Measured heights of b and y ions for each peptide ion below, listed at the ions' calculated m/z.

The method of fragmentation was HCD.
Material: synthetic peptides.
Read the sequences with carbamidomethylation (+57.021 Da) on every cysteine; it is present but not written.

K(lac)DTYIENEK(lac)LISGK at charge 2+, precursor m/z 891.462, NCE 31
147.113,17 (y1);
204.134,27 (y2);
291.166,100 (y3);
316.150,79 (b2);
404.250,43 (y4);
417.198,99 (b3);
517.334,19 (y5);
545.293,5 (y9(2+));
580.261,14 (b4);
633.298,4 (b9(2+));
693.345,22 (b5);
717.451,20 (y6);
746.383,2 (b11(2+));
818.409,1 (b13(2+));
822.388,4 (b6);
846.493,13 (y7);
936.431,1 (b7);
960.536,32 (y8);
1065.474,9 (b8);
1089.579,67 (y9);
1202.663,41 (y10);
1265.590,2 (b9);
1365.726,18 (y11);
1378.674,1 (b10);
1466.774,12 (y12);
1581.801,4 (y13)

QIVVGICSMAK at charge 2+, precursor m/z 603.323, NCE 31
147.113,100 (y1);
218.150,19 (y2);
242.150,43 (b2);
341.218,24 (b3);
349.190,17 (y3);
436.222,10 (y4);
596.253,19 (y5);
709.337,6 (y6);
766.359,79 (y7);
857.455,7 (b8);
865.427,58 (y8);
964.495,89 (y9)

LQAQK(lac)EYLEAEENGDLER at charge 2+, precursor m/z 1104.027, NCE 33
175.119,45 (y1);
242.150,100 (b2);
304.162,7 (y2);
313.187,40 (b3);
417.246,63 (y3);
441.246,13 (b4);
532.273,7 (y4);
589.294,21 (y5);
703.337,36 (y6);
832.380,40 (y7);
961.422,35 (y8);
1032.459,99 (y9);
1161.502,88 (y10);
1274.586,81 (y11);
1437.649,87 (y12);
1566.692,62 (y13);
1766.808,25 (y14);
1965.904,11 (y16)

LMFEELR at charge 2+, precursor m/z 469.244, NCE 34
175.119,18 (y1);
245.132,9 (b2);
288.203,25 (y2);
347.182,1 (y5(2+));
392.200,1 (b3);
417.246,15 (y3);
546.288,20 (y4);
650.285,1 (b5);
693.357,100 (y5);
824.397,33 (y6)

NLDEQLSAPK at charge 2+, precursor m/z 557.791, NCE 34
147.113,26 (y1);
228.134,25 (b2);
244.166,60 (y2);
315.203,20 (y3);
322.192,1 (y6(2+));
343.161,6 (b3);
402.235,25 (y4);
472.204,1 (b4);
515.319,21 (y5);
600.262,1 (b5);
643.377,13 (y6);
772.420,23 (y7);
887.447,100 (y8);
968.468,6 (b9);
1000.531,4 (y9)

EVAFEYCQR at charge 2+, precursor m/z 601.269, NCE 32
175.119,45 (y1);
229.118,48 (b2);
300.155,24 (b3);
303.178,11 (y2);
313.639,1 (y4(2+));
447.224,1 (b4);
451.695,4 (y6(2+));
463.208,24 (y3);
626.271,98 (y4);
755.314,100 (y5);
902.383,69 (y6);
973.420,94 (y7);
1072.488,1 (y8)

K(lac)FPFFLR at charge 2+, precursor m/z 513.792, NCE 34
175.119,100 (y1);
288.203,7 (y2);
348.192,8 (b2);
426.736,32 (b6(2+));
435.271,11 (y3);
445.245,8 (b3);
592.313,29 (b4);
739.381,21 (b5)

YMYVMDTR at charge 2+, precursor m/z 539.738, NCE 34
175.119,100 (y1);
276.167,98 (y2);
295.111,28 (b2);
391.194,13 (y3);
522.234,31 (y4);
621.302,31 (y5);
784.366,100 (y6);
915.406,16 (y7)

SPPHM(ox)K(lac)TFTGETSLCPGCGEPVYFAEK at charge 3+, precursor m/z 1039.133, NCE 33
147.113,74 (y1);
185.092,100 (b2);
427.226,6 (y7(2+));
745.335,2 (b13(2+));
813.868,1 (y14(2+));
857.384,11 (y15(2+));
958.930,11 (b17(2+));
972.429,1 (y17(2+));
1000.940,5 (y18(2+));
1038.945,3 (b18(2+));
1067.456,3 (b19(2+));
1131.977,4 (b20(2+));
1172.541,16 (b10);
1180.503,5 (b21(2+));
1230.037,13 (b22(2+));
1256.562,49 (y11);
1301.583,4 (b11);
1311.569,6 (b23(2+));
1385.103,6 (b24(2+));
1402.631,5 (b12);
1420.622,7 (b25(2+));
1626.729,2 (y14)